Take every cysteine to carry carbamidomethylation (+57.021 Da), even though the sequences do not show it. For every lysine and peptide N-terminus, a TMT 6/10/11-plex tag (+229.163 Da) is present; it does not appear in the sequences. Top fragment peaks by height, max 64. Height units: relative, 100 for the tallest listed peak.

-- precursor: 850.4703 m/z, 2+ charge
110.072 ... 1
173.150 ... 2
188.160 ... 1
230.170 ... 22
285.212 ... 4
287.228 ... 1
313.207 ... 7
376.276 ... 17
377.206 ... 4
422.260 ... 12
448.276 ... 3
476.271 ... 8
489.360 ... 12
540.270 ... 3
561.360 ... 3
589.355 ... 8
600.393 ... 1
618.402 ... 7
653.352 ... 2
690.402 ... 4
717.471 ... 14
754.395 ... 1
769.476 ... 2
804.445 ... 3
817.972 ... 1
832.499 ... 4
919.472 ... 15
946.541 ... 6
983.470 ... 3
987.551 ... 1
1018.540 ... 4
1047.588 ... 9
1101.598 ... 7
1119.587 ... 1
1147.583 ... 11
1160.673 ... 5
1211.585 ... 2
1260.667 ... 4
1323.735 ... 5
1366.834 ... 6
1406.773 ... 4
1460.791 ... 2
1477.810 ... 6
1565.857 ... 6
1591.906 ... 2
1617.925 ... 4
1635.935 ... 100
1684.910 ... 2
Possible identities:
  M(+15.99)YLTNDVEIK (0.99)
Molecular formula: C70[13C]8H128N14[15N]2O23S; Precursor mass error: -0.4 ppm; Explained intensity: 49%; Stretches of unproven order: none
Assignments: 230.170 -> tag ion | 376.276 -> y1 | 919.472 -> b6-CH4SO | 717.471 -> y4 | 489.360 -> y2 | 1147.583 -> b8-CH4SO | 1047.588 -> y7 | 589.355 -> b3-CH4SO | 476.271 -> b2-CH4SO | 618.402 -> y3 | 946.541 -> y6 | 1323.735 -> y9 | 1160.673 -> y8 | 377.206 -> b1 | 1018.540 -> b7-CH4SO | 690.402 -> b4-CH4SO | 1260.667 -> b9-CH4SO | 832.499 -> y5 | 804.445 -> b5-CH4SO | 983.470 -> b6 | 540.270 -> b2 | 653.352 -> b3 | 1211.585 -> b8 | 754.395 -> b4 | 600.393 -> y3-H2O

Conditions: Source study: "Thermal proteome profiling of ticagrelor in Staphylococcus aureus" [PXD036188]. Sample origin: Staphylococcus aureus. Conditions of this sample: tmt mix: ticagrelor doses and temperatures (2D thermal proteome profiling). Protease for the digest: trypsin. The measurements were made on Q Exactive.